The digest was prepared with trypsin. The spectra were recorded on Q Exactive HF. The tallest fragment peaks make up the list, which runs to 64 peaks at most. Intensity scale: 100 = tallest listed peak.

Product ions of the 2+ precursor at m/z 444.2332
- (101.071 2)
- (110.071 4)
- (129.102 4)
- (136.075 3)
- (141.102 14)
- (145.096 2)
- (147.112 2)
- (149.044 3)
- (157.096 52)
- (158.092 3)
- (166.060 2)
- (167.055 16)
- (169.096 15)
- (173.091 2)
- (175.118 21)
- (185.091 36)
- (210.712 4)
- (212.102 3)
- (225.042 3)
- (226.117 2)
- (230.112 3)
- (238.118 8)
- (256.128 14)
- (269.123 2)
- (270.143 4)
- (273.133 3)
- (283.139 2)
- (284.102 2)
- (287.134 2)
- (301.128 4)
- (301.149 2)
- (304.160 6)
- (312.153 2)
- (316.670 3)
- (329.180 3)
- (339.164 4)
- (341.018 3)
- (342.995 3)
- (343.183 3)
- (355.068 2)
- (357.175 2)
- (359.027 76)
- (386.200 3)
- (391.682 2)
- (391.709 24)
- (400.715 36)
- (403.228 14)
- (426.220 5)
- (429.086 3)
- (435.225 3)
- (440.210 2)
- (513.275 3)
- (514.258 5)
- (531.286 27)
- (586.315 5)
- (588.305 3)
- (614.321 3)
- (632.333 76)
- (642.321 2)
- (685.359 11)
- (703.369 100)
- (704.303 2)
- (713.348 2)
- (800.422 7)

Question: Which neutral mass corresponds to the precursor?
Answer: Result 886.452 Da; calc: (m/z − 1.00728) × 2.

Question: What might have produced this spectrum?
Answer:
#1 SPATQVER: very high

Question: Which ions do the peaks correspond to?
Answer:
* 175.118 = y1 +R
* 304.160 = y2 +E
* 403.228 = y3 +V
* 531.286 = y4 +Q
* 632.333 = y5 +T
* 316.670 = y5^2
* 703.369 = y6 +A
* 800.422 = y7 +P
* 400.715 = y7^2
* 185.091 = b2 +SP
* 256.128 = b3 +A
* 357.175 = b4 +T
* 713.348 = b7 +QVE
* 158.092 = y1-17
* 287.134 = y2-17
* 386.200 = y3-17
* 513.275 = y4-18
* 514.258 = y4-17
* 614.321 = y5-18
* 685.359 = y6-18
* 343.183 = y6-18^2
* 391.709 = y7-18^2
* 238.118 = b3-18
* 339.164 = b4-18
* 157.096 = a2
* 329.180 = a4
* 435.225 = parent-18^2
* 141.102 = int. PA-28
* 145.096 = int. AT-28
* 169.096 = int. PA
* 173.091 = int. AT
* 212.102 = int. TQ-18
* 230.112 = int. TQ
* 270.143 = int. PAT
* 283.139 = int. ATQ-18
* 301.149 = int. ATQ
* 101.071 = imm(Q)

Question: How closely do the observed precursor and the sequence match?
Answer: m/z calculated: 444.2327. Resulting error: +1.1 ppm.

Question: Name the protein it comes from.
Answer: Uncharacterized protein LOC116290231 (LOC116290231, A0A6P8HK77, Actinia tenebrosa), residues 76 to 83.